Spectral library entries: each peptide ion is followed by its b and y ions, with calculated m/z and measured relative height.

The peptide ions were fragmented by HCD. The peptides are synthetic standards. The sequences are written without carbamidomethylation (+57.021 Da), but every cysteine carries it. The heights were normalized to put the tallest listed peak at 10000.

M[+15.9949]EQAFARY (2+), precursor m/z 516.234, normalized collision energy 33
(182.081,2100) y1, (277.085,2200) b2, (278.648,400) y4 2+,
(338.182,1300) y2, (405.144,2300) b3, (409.219,3999) y3,
(425.697,300) b7 2+, (476.181,200) b4, (556.288,5898) y4,
(627.325,10000) y5, (755.383,9399) y6, (850.388,300) b7,
(884.426,2700) y7

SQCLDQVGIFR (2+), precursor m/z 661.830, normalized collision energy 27
(175.119,1100) y1, (216.098,8599) b2, (322.187,3701) y2,
(376.129,4600) b3, (435.271,800) y3, (489.213,600) b4,
(492.293,7402) y4, (554.284,2600) y9 2+, (591.361,3000) y5,
(604.240,600) b5, (618.314,300) y10 2+, (719.420,3201) y6,
(732.298,400) b6, (831.367,600) b7, (834.447,7598) y7,
(888.388,200) b8, (947.531,4800) y8, (1001.472,200) b9,
(1107.562,10000) y9

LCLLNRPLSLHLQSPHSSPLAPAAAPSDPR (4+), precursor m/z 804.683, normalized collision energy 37
(175.119,900) y1, (272.172,10000) y2, (274.122,600) b2,
(286.145,100) y5 2+, (387.206,200) b3, (441.227,200) y9 2+,
(571.283,800) y5, (627.349,300) b16 3+, (642.321,400) y6,
(656.360,200) b17 3+, (659.377,400) b11 2+, (685.370,200) b18 3+,
(713.358,500) y7, (715.919,200) b12 2+, (755.416,100) b20 3+,
(770.434,200) b6, (779.948,300) b13 2+, (784.395,400) y8,
(823.464,400) b14 2+, (881.448,1000) y9, (940.520,400) b16 2+,
(952.485,200) y10, (984.036,100) b17 2+, (1027.552,200) b18 2+,
(1067.603,200) b9, (1132.620,200) b20 2+, (1168.139,200) b21 2+,
(1180.687,500) b10, (1317.746,200) b11, (1558.889,100) b13,
(1645.921,100) b14

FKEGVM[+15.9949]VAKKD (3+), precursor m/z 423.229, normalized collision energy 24
(134.045,435) y1, (262.140,1740) y2, (276.171,1740) b2,
(354.191,1740) y6 2+, (354.673,1305) b6 2+, (390.235,1305) y3,
(405.213,870) b3, (432.236,2174) y8 2+, (461.272,2174) y4,
(496.758,10000) y9 2+, (560.340,2174) y5, (560.805,5654) y10 2+,
(561.303,3914) b5, (707.376,435) y6, (708.339,435) b6

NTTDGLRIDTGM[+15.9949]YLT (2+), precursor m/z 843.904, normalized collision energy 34
(120.066,900) y1, (216.098,10000) b2, (233.150,3601) y2,
(317.146,500) b3, (396.213,300) y3, (432.173,700) b4,
(489.194,400) b5, (544.273,500) b10 2+, (572.783,1600) b11 2+,
(602.278,300) b6, (646.301,1500) b12 2+, (701.317,300) y6,
(758.379,3601) b7, (871.463,1200) b8, (986.490,5298) b9,
(1085.530,600) y9, (1087.538,1500) b10, (1144.559,5200) b11,
(1255.635,500) y11, (1291.595,6499) b12, (1454.658,1300) b13,
(1471.710,500) y13

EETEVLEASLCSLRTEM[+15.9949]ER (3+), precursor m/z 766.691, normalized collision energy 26
(175.119,400) y1, (259.092,1200) b2, (489.183,600) b4,
(519.256,200) y8 2+, (588.251,400) b5, (599.271,200) y9 2+,
(655.813,400) y10 2+, (699.329,2000) y11 2+, (701.335,200) b6,
(734.848,3201) y12 2+, (799.369,5801) y13 2+, (855.911,10000) y14 2+,
(905.445,3601) y15 2+, (969.967,1400) y16 2+, (1020.490,3000) y17 2+

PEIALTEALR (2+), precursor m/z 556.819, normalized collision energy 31
(175.119,600) y1, (227.103,10000) b2, (288.203,200) y2,
(340.187,3101) b3, (359.240,700) y3, (411.224,1700) b4,
(488.283,800) y4, (524.308,300) b5, (589.330,3999) y5,
(702.414,4199) y6, (773.452,8398) y7, (886.536,8398) y8,
(1015.578,3000) y9

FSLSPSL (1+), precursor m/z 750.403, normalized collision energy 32
(219.134,1500) y2, (235.108,1300) b2, (316.187,10000) y3,
(348.192,300) b3, (403.219,2100) y4, (435.224,900) b4,
(532.277,100) b5

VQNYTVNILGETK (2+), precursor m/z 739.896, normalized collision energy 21
(147.113,300) y1, (228.134,10000) b2, (248.160,1100) y2,
(342.177,2800) b3, (377.203,300) y3, (434.225,2600) y4,
(505.241,2100) b4, (547.309,1700) y5, (606.288,700) b5,
(626.333,800) y11 2+, (660.393,600) y6, (690.362,2400) y12 2+,
(705.357,700) b6, (774.436,3000) y7, (819.400,200) b7,
(873.504,2000) y8, (932.484,500) b8, (974.552,4700) y9,
(1045.568,500) b9, (1137.615,2300) y10, (1231.632,200) b11,
(1251.658,9302) y11

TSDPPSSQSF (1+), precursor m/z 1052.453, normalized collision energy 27
(304.114,100) b3, (401.167,300) b4, (498.219,300) b5,
(585.251,500) b6, (652.294,1100) y6, (672.284,1100) b7,
(749.346,10000) y7, (800.342,1801) b8, (864.373,900) y8,
(887.374,1000) b9

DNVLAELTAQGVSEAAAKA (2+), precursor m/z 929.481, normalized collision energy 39
(218.150,1500) y2, (230.077,10000) b2, (289.187,900) y3,
(329.146,5498) b3, (360.224,700) y4, (431.261,900) y5,
(442.230,1000) b4, (513.267,800) b5, (560.304,300) y6,
(642.309,700) b6, (647.336,900) y7, (746.404,200) y8,
(803.426,800) y9, (856.441,100) b8, (931.484,300) y10,
(1002.521,500) y11, (1103.569,500) y12, (1216.653,200) y13